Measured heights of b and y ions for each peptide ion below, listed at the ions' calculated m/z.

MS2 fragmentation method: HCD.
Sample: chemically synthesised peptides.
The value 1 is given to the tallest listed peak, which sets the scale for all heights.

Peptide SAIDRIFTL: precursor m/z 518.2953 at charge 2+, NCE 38
```text
948.551 / 0.07 "y(8)"
904.489 / 0.08 "b(8)"
877.514 / 1.00 "y(7)"
803.441 / 0.28 "b(7)"
764.430 / 0.83 "y(6)"
656.373 / 0.25 "b(6)"
649.403 / 0.26 "y(5)"
543.289 / 0.54 "b(5)"
387.187 / 0.02 "b(4)"
380.218 / 0.01 "y(3)"
272.160 / 0.01 "b(3)"
233.150 / 0.37 "y(2)"
159.076 / 0.34 "b(2)"
132.102 / 0.32 "y(1)"
```

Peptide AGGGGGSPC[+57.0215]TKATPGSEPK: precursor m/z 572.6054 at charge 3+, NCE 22
```text
1102.495 / 0.09 "b(13)"
822.886 / 0.41 "y(18)++"
794.375 / 1.00 "y(17)++"
786.399 / 0.07 "y(8)"
765.865 / 0.89 "y(16)++"
737.354 / 0.75 "y(15)++"
736.825 / 0.10 "b(17)++"
715.362 / 0.32 "y(7)"
708.843 / 0.26 "y(14)++"
680.332 / 0.17 "y(13)++"
636.816 / 0.43 "y(12)++"
614.314 / 0.82 "y(6)"
551.751 / 0.36 "b(13)++"
501.227 / 0.10 "b(12)++"
465.709 / 0.06 "b(11)++"
444.184 / 0.06 "b(7)"
307.661 / 0.22 "y(6)++"
300.130 / 0.10 "b(5)"
244.166 / 0.16 "y(2)"
243.109 / 0.11 "b(4)"
186.087 / 0.13 "b(3)"
129.066 / 0.27 "b(2)"
```

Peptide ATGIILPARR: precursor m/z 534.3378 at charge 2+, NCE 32
```text
895.584 / 0.12 "y(8)"
893.557 / 0.23 "b(9)"
838.562 / 0.02 "y(7)"
725.478 / 0.51 "y(6)"
612.394 / 0.45 "y(5)"
569.366 / 0.13 "b(6)"
499.310 / 1.00 "y(4)"
498.819 / 0.30 "y(9)++"
456.282 / 0.30 "b(5)"
448.295 / 0.43 "y(8)++"
419.785 / 0.10 "y(7)++"
402.257 / 0.02 "y(3)"
363.243 / 0.18 "y(6)++"
343.198 / 0.56 "b(4)"
306.701 / 0.14 "y(5)++"
230.114 / 0.13 "b(3)"
175.119 / 0.70 "y(1)"
173.092 / 0.13 "b(2)"
```

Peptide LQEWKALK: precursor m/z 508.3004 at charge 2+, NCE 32
```text
902.509 / 0.18 "y(7)"
869.488 / 0.06 "b(7)"
774.451 / 1.00 "y(6)"
685.367 / 0.02 "b(5)"
645.408 / 0.32 "y(5)"
557.272 / 0.03 "b(4)"
459.329 / 0.17 "y(4)"
451.758 / 0.32 "y(7)++"
435.248 / 0.01 "b(7)++"
387.729 / 0.01 "y(6)++"
371.193 / 0.16 "b(3)"
331.234 / 0.24 "y(3)"
323.208 / 0.02 "y(5)++"
260.197 / 0.10 "y(2)"
242.150 / 0.74 "b(2)"
147.113 / 0.36 "y(1)"
```

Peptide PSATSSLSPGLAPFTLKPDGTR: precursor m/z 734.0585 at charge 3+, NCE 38
```text
1469.811 / 0.23 "y(14)"
1372.758 / 0.07 "y(13)"
1202.653 / 0.23 "y(11)"
1131.616 / 1.00 "y(10)"
1034.563 / 0.17 "y(9)"
887.495 / 0.30 "y(8)"
885.431 / 0.11 "b(10)"
786.447 / 0.25 "y(7)"
778.925 / 0.04 "y(15)++"
735.409 / 0.19 "y(14)++"
731.357 / 0.11 "b(8)"
673.363 / 0.29 "y(6)"
601.830 / 0.15 "y(11)++"
566.311 / 0.32 "y(10)++"
545.268 / 0.82 "y(5)"
531.241 / 0.06 "b(6)"
517.785 / 0.06 "y(9)++"
448.215 / 0.03 "y(4)"
444.251 / 0.05 "y(8)++"
357.177 / 0.22 "b(4)"
337.185 / 0.07 "y(6)++"
333.188 / 0.95 "y(3)"
256.129 / 0.28 "b(3)"
185.092 / 0.68 "b(2)"
175.119 / 0.32 "y(1)"
```